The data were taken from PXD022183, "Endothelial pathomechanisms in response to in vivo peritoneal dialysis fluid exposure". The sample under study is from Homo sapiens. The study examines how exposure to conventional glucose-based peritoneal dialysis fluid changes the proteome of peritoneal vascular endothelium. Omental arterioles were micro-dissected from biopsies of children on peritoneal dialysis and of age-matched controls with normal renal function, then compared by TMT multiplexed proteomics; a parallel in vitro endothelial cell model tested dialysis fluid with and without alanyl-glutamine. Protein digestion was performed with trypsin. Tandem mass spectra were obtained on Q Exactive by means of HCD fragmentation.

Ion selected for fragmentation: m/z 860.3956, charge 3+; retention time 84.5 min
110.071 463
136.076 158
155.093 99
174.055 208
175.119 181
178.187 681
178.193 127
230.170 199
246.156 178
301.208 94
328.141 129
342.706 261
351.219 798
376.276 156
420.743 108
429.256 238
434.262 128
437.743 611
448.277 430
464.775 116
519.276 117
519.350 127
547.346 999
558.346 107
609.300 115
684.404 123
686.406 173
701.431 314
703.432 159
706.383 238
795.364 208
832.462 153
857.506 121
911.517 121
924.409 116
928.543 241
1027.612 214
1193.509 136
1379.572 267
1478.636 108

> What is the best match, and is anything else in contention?
#1 (+229.16)-AFVHW(+3.99)YVGEGM(+15.99)EEGEFSEAR [very likely]

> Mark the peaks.
- 110.071: imm(H)
- 136.076: imm(Y)
- 175.119: y1
- 230.170: whole tag
- 246.156: y2
- 301.208: b1
- 328.141: internal HW(+3.99)
- 342.706: b4++
- 437.743: b5++
- 448.277: b2
- 519.276: b6++
- 519.350: a3
- 547.346: b3
- 609.300: y5
- 684.404: b4
- 795.364: y7
- 924.409: y8
- 1193.509: y11-CH4SO
- 1379.572: y13-CH4SO
- 1478.636: y14-CH4SO